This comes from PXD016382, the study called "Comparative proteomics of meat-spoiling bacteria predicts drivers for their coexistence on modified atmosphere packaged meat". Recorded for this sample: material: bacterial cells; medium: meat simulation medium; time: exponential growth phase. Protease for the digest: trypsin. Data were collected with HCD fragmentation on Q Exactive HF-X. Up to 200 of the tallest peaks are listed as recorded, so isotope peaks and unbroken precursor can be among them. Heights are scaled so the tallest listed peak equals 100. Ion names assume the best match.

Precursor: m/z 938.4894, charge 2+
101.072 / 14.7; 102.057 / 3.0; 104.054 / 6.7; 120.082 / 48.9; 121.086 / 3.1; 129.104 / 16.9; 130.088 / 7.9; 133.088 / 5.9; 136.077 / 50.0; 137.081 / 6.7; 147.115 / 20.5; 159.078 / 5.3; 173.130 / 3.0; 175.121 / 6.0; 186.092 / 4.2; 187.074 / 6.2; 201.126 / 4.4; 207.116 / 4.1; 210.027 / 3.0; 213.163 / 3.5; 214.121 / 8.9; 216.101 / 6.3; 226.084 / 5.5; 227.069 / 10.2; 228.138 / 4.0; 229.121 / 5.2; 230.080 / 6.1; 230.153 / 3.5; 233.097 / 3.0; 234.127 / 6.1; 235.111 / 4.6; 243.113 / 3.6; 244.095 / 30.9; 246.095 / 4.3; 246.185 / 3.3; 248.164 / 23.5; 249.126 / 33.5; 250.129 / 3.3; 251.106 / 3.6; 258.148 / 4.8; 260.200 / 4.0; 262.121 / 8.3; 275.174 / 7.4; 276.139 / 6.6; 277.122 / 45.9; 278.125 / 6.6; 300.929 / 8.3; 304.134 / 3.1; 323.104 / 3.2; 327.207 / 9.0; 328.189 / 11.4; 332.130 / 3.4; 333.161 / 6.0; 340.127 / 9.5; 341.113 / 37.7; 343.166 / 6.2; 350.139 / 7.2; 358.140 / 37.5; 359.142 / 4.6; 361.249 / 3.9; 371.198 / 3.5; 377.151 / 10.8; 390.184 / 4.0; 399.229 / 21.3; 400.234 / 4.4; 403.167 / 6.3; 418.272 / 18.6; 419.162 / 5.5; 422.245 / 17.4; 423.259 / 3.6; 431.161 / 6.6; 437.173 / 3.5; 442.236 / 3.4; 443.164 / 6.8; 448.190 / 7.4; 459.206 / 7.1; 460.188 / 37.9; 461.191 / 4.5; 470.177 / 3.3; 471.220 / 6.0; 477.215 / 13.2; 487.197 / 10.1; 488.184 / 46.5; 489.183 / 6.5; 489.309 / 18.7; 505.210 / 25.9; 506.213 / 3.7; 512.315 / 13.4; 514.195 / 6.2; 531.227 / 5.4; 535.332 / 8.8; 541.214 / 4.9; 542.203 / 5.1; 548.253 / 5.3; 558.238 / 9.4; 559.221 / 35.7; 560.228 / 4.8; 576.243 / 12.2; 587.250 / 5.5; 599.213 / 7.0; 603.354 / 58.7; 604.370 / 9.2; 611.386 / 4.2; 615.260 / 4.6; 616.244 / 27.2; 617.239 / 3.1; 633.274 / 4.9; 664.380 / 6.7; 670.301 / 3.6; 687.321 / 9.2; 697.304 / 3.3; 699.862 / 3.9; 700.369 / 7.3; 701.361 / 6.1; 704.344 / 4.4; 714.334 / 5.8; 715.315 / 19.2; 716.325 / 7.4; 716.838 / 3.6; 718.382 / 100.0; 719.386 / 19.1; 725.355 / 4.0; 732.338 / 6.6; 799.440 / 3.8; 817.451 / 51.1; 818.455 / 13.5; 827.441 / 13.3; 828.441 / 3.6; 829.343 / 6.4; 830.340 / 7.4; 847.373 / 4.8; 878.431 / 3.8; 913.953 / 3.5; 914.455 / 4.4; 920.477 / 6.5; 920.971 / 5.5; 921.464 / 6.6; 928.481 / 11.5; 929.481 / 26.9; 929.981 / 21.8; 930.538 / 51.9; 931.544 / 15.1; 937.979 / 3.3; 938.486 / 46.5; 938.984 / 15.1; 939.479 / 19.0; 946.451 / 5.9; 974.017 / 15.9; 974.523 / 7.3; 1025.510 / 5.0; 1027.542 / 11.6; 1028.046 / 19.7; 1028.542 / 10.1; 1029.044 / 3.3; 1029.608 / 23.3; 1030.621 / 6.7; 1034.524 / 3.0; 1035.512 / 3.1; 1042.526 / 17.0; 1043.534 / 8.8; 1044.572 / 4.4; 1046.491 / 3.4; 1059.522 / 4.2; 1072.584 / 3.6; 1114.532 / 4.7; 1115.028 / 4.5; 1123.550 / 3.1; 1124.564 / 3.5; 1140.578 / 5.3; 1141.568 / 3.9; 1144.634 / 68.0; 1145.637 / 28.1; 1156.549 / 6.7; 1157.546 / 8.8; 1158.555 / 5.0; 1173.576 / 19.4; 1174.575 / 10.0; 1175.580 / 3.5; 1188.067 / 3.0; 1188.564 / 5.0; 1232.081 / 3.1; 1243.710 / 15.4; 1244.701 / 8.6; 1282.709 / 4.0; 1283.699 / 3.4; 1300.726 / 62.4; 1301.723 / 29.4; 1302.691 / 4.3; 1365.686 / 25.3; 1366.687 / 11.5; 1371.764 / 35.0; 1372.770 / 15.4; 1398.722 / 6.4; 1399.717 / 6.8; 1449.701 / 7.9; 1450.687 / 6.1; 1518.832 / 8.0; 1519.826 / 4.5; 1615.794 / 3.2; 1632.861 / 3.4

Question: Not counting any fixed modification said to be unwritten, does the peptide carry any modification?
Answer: Yes. What should be reported: deamidation on N12.

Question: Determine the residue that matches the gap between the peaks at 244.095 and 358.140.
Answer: The distance between the peaks is 114.045, which fits the residue mass of asparagine (N), 114.043.

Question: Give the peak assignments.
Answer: 147.115 y1+ +K | 248.164 y2+ +T | 361.249 y3+ +I | 418.272 y4+ +G | 489.309 y5+ +A | 603.354 y6+ +N | 718.382 y7+ +N[Deamidated] | 817.451 y8+ +V | 930.538 y9+ +L | 1029.608 y10+ +V | 1144.634 y11+ +D | 1243.710 y12+ +V | 1300.726 y13+ +G | 1371.764 y14+ +A | 1518.832 y15+ +F | 244.095 b2+ +QD | 358.140 b3+ +N | 505.210 b4+ +F | 576.243 b5+ +A | 633.274 b6+ +G | 732.338 b7+ +V | 847.373 b8+ +D | 1059.522 b10+ +VL | 129.104 y1-H2O+ | 130.088 y1-NH3+ | 230.153 y2-H2O+ | 700.369 y7-H2O+ | 701.361 y7-NH3+ | 799.440 y8-H2O+ | 1282.709 y13-H2O+ | 226.084 b2-H2O+ | 227.069 b2-NH3+ | 340.127 b3-H2O+ | 341.113 b3-NH3+ | 487.197 b4-H2O+ | 488.184 b4-NH3+ | 558.238 b5-H2O+ | 559.221 b5-NH3+ | 615.260 b6-H2O+ | 616.244 b6-NH3+ | 714.334 b7-H2O+ | 715.315 b7-NH3+ | 830.340 b8-NH3+ | 1140.578 b11-H2O+ | 101.072 a1+ | 216.101 a2+ | 477.215 a4+ | 548.253 a5+ | 704.344 a7+ | 929.481 precursor-H2O++ | 938.486 precursor++ | 213.163 int(VL) | 228.138 int(AGV) | 230.080 int(DN) | 234.127 int(NF-CO) | 243.113 int(NAG) | 262.121 int(NF) | 276.139 int(FAG) | 328.189 int(DVL) | 333.161 int(NFA) | 343.166 int(AGVD) | 371.198 int(GVDV) | 377.151 int(DNF) | 390.184 int(NFAG) | 442.236 int(LVN[Deamidated]N) | 448.190 int(DNFA) | 120.082 imm(F) | 121.086 imm(F) isotope | 359.142 b3+ isotope | 489.183 b4-NH3+ isotope | 506.213 b4+ isotope | 560.228 b5-NH3+ isotope | 716.325 b7-NH3+ isotope | 719.386 y7+ isotope | 818.455 y8+ isotope | 929.981 precursor-H2O++ isotope | 931.544 y9+ isotope | 938.984 precursor++ isotope | 939.479 precursor++ 2nd isotope | 1145.637 y11+ isotope | 1301.723 y13+ isotope | 1372.770 y14+ isotope | 1519.826 y15+ isotope

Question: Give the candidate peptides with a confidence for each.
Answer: QDNFAGVDVLVN[Deamidated]NAGITK [95%]

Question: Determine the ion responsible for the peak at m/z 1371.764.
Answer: The ion at m/z 1371.764 is y14+, corresponding to the last 14 residues (AGVDVLVNNAGITK), charge 1+.